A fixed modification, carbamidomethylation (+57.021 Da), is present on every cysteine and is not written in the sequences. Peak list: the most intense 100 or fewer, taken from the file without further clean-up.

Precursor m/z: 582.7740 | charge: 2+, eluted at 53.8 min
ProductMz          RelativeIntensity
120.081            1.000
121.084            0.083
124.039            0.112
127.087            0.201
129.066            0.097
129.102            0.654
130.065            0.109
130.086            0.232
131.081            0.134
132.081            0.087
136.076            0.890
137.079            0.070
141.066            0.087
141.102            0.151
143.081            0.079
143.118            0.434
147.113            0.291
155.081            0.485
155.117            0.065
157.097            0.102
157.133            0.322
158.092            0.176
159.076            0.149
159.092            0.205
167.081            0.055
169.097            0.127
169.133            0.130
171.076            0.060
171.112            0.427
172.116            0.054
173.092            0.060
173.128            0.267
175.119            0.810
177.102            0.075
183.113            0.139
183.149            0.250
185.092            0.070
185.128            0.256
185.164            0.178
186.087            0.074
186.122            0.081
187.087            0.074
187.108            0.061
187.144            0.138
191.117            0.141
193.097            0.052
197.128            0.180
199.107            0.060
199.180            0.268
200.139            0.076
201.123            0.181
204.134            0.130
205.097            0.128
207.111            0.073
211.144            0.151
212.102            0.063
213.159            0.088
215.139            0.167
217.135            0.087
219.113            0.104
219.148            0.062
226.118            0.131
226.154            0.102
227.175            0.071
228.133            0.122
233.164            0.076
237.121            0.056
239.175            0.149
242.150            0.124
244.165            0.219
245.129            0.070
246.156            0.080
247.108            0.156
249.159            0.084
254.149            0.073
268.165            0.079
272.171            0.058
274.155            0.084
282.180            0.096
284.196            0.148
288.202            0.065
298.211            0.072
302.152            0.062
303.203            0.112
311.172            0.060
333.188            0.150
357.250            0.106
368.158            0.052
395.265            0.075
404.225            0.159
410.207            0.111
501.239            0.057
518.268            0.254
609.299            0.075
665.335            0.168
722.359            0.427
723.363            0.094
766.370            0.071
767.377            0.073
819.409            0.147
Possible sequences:
  [Gln->pyro-Glu]-QYAPGFNASAR (prob. 99%)
Formula: C52H73N15O16 | Calculated monoisotopic mass: 1163.5360 Da | Explained intensity: 31% | Residues the ladder does not order: Q1-A3
Assigned peaks: imm(F) = 120.081 | imm(F) 13C = 121.084 | imm(Y) = 136.076 | imm(Y) 13C = 137.079 | y1-NH3 = 158.092 | y1 = 175.119 | int(APG) = 226.118 | y2 = 246.156 | a2 = 247.108 | int(PGF) = 302.152 | y3 = 333.188 | y4 = 404.225 | y8++ = 410.207 | y5-NH3 = 501.239 | y5 = 518.268 | y6 = 665.335 | y7 = 722.359 | y7 13C = 723.363 | y8 = 819.409

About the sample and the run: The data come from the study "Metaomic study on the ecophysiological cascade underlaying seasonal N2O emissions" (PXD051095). Long-term metaproteomics, resolved with metagenomes, was combined with ex situ kinetic tests to study the ecophysiology of a nitrous oxide (N2O)-emitting wastewater treatment plant community across seasons. The aim was to find the environmental and operational triggers of nitrification imbalance that lead to N2O emissions. Runs are activated sludge biomass samples collected over time. Proteins were cut into peptides with trypsin. How were the spectra acquired? On Q Exactive Plus, using HCD.